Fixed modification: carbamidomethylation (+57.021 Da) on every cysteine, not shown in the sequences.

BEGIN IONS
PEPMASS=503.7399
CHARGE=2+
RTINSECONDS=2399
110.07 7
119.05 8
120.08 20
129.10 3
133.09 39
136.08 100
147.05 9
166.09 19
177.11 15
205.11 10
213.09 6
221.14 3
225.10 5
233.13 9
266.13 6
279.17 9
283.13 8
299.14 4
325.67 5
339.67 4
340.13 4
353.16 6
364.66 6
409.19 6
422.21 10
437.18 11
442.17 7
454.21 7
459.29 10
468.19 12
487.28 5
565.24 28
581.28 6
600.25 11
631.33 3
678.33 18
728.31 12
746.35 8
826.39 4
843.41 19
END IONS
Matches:
1. YPDSHQLF | 99%
PTMs: none
Chemical formula: C47H63N11O14
Error: +9.6 ppm
Intensity explained: 69%
Bonds covered: 6 of 7
From protein: Ras GTPase-activating protein-binding protein 2 (G3BP2, Q9UN86)
Residues: 327-334
Species: Homo sapiens
Residues the ladder does not order: S4-H5
Peak identities:
ion	m/z
H immonium	110.07
F immonium	120.08
Y immonium	136.08
y1	166.09
int PD	213.09
int SH	225.10
a2	233.13
int HQ	266.13
y2	279.17
int DSH	340.13
int SHQ	353.16
b6++	364.66
y7++	422.21
int PDSH	437.18
int DSHQ	468.19
int PDSHQ	565.24
b5	600.25
y5	631.33
int PDSHQL	678.33
b6	728.31
y6	746.35
y7-NH3	826.39
y7	843.41

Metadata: Sample species: Homo sapiens. Note that fragmentation was by HCD.